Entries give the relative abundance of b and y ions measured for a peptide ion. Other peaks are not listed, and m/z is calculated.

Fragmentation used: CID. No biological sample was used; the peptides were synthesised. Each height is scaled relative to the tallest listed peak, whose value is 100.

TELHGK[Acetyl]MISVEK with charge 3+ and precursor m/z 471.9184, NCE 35
231.098 12 b2
231.632 1 y4++
288.174 2 y5++
353.694 1 y6++
354.687 4 b6++
375.224 2 y3
420.208 5 b7++
438.747 3 y7++
462.256 21 y4
520.266 2 b9++
535.787 5 y9++
575.340 13 y5
592.329 100 y10++
634.321 1 b11++
656.850 14 y11++
706.380 7 y6
708.367 3 b6
839.408 4 b7
933.507 3 y8

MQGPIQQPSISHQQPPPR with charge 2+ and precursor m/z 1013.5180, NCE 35
369.224 4 y3
466.277 38 y4
527.265 2 b5
594.336 6 y5
622.331 2 y11++
655.323 4 b6
722.394 10 y6
750.389 3 y13++
783.382 12 b7
855.458 15 y15++
859.453 9 y7
880.435 2 b8
883.968 52 y16++
946.485 29 y8
947.998 12 y17++
1059.569 4 y9
1080.551 5 b10
1146.601 4 y10
1167.583 2 b11
1243.654 100 y11
1304.642 6 b12
1371.713 20 y12
1432.700 10 b13
1499.771 8 y13
1560.759 39 b14
1657.812 2 b15

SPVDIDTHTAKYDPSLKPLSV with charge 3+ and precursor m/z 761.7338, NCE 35
284.160 2 b3
399.187 7 b4
415.255 9 y4
420.763 7 y8++
478.277 1 y9++
512.271 4 b5
543.350 4 y5
583.296 6 b11++
623.856 3 y11++
627.298 7 b6
656.434 5 y6
659.374 2 y12++
664.828 12 b12++
709.898 6 y13++
722.341 100 b13++
728.346 4 b7
743.466 6 y7
770.868 1 b14++
778.428 3 y14++
814.384 3 b15++
828.951 11 y15++
840.519 62 y8
865.405 3 b8
870.926 11 b16++
886.465 8 y16++
934.973 23 b17++
943.007 13 y17++
955.546 7 y9
966.453 4 b9
983.499 1 b18++
1000.520 29 y18++
1037.490 6 b10
1040.042 3 b19++
1050.055 18 y19++
1083.557 3 b20++
1118.609 6 y10
1165.585 1 b11
1246.704 2 y11
1443.675 4 b13